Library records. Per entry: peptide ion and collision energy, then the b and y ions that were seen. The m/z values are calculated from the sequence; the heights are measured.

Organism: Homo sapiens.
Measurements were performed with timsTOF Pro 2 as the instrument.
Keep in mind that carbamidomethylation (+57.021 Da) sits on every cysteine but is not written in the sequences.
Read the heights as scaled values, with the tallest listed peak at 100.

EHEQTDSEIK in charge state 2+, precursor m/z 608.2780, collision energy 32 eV
[260.197, 49](y(2)) [267.109, 100](b(2)) [389.239, 18](y(3)) [396.151, 86](b(3)) [476.271, 77](y(4)) [524.210, 34](b(4)) [591.298, 15](y(5)) [625.258, 32](b(5))
[692.346, 83](y(6)) [740.285, 17](b(6)) [820.405, 17](y(7)) [949.447, 22](y(8)) [956.359, 54](b(8)) [1069.443, 34](b(9))

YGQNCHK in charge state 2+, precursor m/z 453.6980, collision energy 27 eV
[221.092, 48](b(2)) [284.172, 54](y(2)) [349.151, 25](b(3)) [444.202, 50](y(3)) [463.194, 57](b(4)) [558.245, 71](y(4)) [686.304, 36](y(5)) [743.325, 100](y(6))
[760.283, 35](b(6))

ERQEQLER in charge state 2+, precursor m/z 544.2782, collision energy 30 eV
[417.246, 20](y(3)) [543.252, 66](b(4)) [545.304, 64](y(4)) [671.311, 17](b(5)) [674.347, 61](y(5)) [784.395, 17](b(6)) [802.405, 100](y(6)) [913.437, 69](b(7))

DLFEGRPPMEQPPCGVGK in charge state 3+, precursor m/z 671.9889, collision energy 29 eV
[229.118, 22](b(2)) [309.157, 42](y(6)++) [357.684, 34](y(7)++) [360.224, 30](y(4)) [376.187, 27](b(3)) [505.229, 30](b(4)) [520.255, 7](y(5)) [586.774, 36](b(10)++)
[600.281, 37](y(11)++) [617.308, 22](y(6)) [648.807, 42](y(12)++) [714.360, 70](y(7)) [718.352, 17](b(6)) [726.858, 18](y(13)++) [747.856, 44](b(13)++) [755.369, 46](y(14)++)
[819.890, 37](y(15)++) [842.419, 13](y(8)) [856.382, 37](b(15)++) [893.424, 100](y(16)++) [905.916, 32](b(16)++) [934.427, 28](b(17)++) [949.966, 20](y(17)++) [1199.555, 30](y(11))